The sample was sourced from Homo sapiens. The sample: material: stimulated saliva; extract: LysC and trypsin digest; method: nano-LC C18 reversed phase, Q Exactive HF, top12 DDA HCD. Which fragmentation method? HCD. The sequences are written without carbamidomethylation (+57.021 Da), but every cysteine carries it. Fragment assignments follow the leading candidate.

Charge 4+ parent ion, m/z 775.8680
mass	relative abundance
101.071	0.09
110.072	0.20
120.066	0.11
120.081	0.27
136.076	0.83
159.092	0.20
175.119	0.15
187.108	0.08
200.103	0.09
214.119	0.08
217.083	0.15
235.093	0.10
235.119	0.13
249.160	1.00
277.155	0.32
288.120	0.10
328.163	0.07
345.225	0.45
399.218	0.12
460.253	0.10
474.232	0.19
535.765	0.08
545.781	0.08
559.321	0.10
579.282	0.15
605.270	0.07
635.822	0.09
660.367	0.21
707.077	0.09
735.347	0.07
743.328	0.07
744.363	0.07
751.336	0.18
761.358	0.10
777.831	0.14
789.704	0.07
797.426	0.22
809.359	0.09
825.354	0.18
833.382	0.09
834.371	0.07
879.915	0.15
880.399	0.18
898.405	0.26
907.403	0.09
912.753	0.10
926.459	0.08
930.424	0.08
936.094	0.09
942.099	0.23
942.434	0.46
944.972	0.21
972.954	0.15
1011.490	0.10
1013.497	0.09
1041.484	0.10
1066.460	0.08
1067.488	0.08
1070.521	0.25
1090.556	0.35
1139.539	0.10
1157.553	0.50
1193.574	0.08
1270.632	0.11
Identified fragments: 249.160 is a2, 136.076 is immonium Y, 1157.553 is y11, 942.434 is y26³⁺ 13C, 345.225 is y3, 277.155 is b2, 120.081 is immonium F, 1070.521 is y10, 942.099 is y26³⁺, 797.426 is y7, 660.367 is y6, 110.072 is immonium H, 159.092 is immonium W, 217.083 is internal SE, 175.119 is y1, 879.915 is y18²⁺, 579.282 is y11²⁺, 972.954 is y19²⁺, 399.218 is y7²⁺, 1270.632 is y12, 1041.484 is y20²⁺, 460.253 is y4, 559.321 is y5, 1139.539 is y11-H2O, 101.071 is immonium Q, 635.822 is y12²⁺, 200.103 is internal AQ, 1013.497 is y9, 535.765 is y10²⁺, 926.459 is y8, 328.163 is internal AQQ, 735.347 is b6
Peptide call: YIAQQMHFHWGGASSEISGSEHTVDGIR (confidence 99%)
PTMs: none
Elemental formula: C135H198N40O43S
Theoretical neutral mass: 3099.4257 Da
Share of listed intensity explained: 66%
Source protein: Carbonic anhydrase 6 (CA6, P23280)
Residues: 105-132
Observed mass: 3099.443 Da